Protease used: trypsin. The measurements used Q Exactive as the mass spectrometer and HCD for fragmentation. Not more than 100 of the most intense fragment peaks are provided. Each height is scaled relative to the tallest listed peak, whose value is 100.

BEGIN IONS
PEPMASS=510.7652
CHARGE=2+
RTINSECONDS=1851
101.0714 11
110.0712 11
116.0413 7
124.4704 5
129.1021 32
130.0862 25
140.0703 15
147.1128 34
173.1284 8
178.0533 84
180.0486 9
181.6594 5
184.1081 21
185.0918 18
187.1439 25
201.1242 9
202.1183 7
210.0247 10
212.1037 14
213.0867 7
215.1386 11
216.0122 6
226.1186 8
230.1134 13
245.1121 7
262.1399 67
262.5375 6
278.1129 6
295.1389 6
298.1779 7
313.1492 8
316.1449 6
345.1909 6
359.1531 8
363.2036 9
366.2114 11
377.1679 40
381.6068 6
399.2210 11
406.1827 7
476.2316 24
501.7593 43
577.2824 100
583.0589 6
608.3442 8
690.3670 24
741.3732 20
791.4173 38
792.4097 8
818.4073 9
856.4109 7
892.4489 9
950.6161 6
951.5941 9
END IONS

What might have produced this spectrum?
QTTITVDDK
Est. probability: 99%
Alternative assignments: none

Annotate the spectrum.
y1 = 147.1128 | y2 = 262.1399 | y3 = 377.1679 | y4 = 476.2316 | y5 = 577.2824 | y6 = 690.3670 | y7 = 791.4173 | b2 = 230.1134 | y1-H2O = 129.1021 | y1-NH3 = 130.0862 | y2-NH3 = 245.1121 | y3-H2O = 359.1531 | b2-H2O = 212.1037 | b2-NH3 = 213.0867 | b3-H2O = 313.1492 | b7-H2O = 741.3732 | b8-H2O = 856.4109 | a1 = 101.0714 | a2 = 202.1183 | parent-H2O 2+ = 501.7593 | internal TV-CO = 173.1284 | internal TI-CO = 187.1439 | internal TV = 201.1242 | internal TI = 215.1386